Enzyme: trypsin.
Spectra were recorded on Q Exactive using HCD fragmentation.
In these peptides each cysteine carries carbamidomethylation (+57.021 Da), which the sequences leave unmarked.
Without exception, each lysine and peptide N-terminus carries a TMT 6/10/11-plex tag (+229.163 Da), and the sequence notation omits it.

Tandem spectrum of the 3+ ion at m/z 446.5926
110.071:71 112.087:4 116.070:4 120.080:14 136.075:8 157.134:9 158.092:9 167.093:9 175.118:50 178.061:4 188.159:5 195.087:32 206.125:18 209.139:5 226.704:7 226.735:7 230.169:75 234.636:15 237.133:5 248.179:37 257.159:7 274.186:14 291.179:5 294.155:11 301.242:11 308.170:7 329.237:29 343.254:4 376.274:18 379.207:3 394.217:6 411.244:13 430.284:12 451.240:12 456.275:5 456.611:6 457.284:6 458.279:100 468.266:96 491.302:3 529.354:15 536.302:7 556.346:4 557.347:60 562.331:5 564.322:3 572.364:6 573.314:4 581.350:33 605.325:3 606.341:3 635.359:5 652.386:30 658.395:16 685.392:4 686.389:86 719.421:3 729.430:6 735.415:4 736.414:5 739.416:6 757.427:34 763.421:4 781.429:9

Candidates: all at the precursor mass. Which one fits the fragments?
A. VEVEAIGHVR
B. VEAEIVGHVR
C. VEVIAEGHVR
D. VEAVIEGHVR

A.

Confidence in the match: 0.99
Ion assignments:
y1 175.12
y2 274.19
y3 411.24
y3++ 206.13
y4 468.27
y4++ 234.64
y5 581.35
y5++ 291.18
y6 652.39
y7 781.43
b1 329.24
b2 458.28
b3 557.35
b4 686.39
b5 757.43
y1-NH3 158.09
y2-NH3 257.16
y3-NH3 394.22
y4-NH3 451.24
y5-NH3 564.32
y6-NH3 635.36
y7-H2O 763.42
b5-H2O 739.42
a1 301.24
a2 430.28
a3 529.35
a4 658.40
a5 729.43
internal GH-CO 167.09
internal GH 195.09
internal HV-CO 209.14
internal HV 237.13
internal GHV 294.16
internal IGH 308.17
internal AIGH 379.21
imm(H) 110.07
imm(R-NH3) 112.09
whole tag 230.17